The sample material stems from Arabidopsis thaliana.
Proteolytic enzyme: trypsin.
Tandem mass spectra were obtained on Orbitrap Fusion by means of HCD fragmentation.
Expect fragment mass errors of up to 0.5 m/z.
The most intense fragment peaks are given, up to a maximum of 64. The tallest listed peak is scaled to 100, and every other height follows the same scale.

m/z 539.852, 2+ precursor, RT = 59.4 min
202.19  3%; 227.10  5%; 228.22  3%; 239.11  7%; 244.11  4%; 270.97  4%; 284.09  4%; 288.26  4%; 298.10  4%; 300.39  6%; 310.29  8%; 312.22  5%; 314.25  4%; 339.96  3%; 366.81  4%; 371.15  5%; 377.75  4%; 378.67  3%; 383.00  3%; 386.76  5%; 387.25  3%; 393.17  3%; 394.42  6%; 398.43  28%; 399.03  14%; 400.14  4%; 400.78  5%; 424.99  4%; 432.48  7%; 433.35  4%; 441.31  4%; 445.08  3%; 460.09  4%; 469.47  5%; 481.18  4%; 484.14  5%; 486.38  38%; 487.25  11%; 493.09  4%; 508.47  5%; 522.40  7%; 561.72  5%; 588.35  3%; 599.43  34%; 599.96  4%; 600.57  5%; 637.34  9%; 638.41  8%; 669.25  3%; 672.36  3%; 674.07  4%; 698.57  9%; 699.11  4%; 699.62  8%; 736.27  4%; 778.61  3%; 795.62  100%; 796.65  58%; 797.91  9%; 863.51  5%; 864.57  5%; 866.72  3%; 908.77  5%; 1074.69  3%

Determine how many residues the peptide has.
Peptide length = 10 residues.

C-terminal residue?
R, arginine.

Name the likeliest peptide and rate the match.
VAIPVIPTIR [99%]

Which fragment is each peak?
288.26  y2
398.43  y7²⁺
469.47  y4-NH3
486.38  y4
487.25  y4 isotope
599.43  y5
698.57  y6
778.61  y7-NH3
795.62  y7
796.65  y7 isotope
908.77  y8

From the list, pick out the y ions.
y2, y4, y5, y6, y7 and y8.

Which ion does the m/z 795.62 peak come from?
What appears at m/z 795.62 is y7, namely the last 7 residues (PVIPTIR), charge 1+.

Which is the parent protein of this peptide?
Ankyrin repeat family protein (At1g04780, Q8GXW8), residues 543 to 552; the same sequence is also encoded elsewhere (other genes: 2).